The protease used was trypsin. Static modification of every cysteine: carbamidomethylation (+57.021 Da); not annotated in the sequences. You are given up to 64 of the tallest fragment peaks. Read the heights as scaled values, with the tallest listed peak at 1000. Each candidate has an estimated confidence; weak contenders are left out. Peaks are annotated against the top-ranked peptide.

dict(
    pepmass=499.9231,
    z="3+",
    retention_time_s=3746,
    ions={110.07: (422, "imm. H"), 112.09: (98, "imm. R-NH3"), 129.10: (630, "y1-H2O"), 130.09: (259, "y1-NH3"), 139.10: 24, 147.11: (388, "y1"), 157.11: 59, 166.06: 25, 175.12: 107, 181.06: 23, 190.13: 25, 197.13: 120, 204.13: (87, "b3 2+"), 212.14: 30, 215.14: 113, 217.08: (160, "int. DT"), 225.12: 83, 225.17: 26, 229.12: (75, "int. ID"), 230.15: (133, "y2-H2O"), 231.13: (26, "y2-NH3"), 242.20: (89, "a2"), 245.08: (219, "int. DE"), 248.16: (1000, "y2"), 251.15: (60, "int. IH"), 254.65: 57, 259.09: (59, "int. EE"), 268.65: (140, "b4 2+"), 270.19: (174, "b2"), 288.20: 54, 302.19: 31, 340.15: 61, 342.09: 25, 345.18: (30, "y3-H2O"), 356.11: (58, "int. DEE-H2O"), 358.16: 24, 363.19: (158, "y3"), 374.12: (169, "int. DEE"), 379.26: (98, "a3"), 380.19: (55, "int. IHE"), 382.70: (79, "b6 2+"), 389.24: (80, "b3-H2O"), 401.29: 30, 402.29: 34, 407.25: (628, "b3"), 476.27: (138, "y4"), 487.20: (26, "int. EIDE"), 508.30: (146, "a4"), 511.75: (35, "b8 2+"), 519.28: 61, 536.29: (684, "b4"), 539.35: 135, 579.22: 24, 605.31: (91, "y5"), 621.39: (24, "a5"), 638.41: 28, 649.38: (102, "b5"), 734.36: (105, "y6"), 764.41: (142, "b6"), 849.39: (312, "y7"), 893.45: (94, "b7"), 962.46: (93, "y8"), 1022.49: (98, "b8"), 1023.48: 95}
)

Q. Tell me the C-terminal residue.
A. K = lysine.

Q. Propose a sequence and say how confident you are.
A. RIHEIDEELDTK
Match confidence: 99%

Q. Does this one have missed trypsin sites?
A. 1, after R1.

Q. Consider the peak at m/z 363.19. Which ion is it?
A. The ion observed at m/z 363.19 is y3. It represents the last 3 residues (DTK), charge 1+.

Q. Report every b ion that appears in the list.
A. b2, b3, b4, b5, b6, b7 and b8.

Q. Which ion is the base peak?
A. Assignment for m/z 248.16: y2, i.e. the last 2 residues (TK), charge 1+.